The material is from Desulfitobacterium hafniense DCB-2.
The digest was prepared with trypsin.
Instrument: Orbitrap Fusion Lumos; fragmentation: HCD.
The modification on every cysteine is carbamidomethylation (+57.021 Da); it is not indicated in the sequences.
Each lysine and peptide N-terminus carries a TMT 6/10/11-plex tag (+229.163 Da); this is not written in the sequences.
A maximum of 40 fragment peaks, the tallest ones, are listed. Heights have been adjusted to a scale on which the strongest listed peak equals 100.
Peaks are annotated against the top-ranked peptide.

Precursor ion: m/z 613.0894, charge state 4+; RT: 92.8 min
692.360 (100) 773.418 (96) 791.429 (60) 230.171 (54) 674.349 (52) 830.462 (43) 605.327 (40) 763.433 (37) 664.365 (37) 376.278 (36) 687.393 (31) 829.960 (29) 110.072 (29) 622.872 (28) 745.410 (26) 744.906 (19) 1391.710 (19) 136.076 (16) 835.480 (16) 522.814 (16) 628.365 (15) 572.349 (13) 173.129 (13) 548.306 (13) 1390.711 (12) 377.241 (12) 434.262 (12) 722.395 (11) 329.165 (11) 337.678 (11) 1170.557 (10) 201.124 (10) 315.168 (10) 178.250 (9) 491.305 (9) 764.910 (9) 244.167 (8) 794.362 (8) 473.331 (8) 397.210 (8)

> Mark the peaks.
| m/z | ion |
|---|---|
| 376.278 | y1 |
| 491.305 | y2 |
| 628.365 | y3 |
| 522.814 | y6^2+ |
| 572.349 | y7^2+ |
| 622.872 | y8^2+ |
| 687.393 | y9^2+ |
| 744.906 | y10^2+ |
| 773.418 | y11^2+ |
| 829.960 | y12^2+ |
| 377.241 | b1 |
| 434.262 | b2 |
| 548.306 | b3 |
| 605.327 | b4 |
| 692.360 | b5 |
| 791.429 | b6 |
| 764.910 | y11-NH3^2+ |
| 674.349 | b5-H2O |
| 664.365 | a5 |
| 763.433 | a6 |
| 173.129 | internal-TV-CO |
| 201.124 | internal-TV |
| 110.072 | immonium H |
| 230.171 | whole tag |
| 745.410 | y10^2+ M+1 |
| 830.462 | y12^2+ M+1 |

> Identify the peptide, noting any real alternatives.
FGNGSVLGDETVLFRHDK
How sure: very high

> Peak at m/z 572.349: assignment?
The signal at m/z 572.349 corresponds to y7^2+, namely the last 7 residues (VLFRHDK), charge 2+.

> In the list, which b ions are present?
b1, b2, b3, b4, b5 and b6.

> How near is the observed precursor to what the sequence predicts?
The calculated m/z comes out at 613.0865, for an error of +4.8 ppm.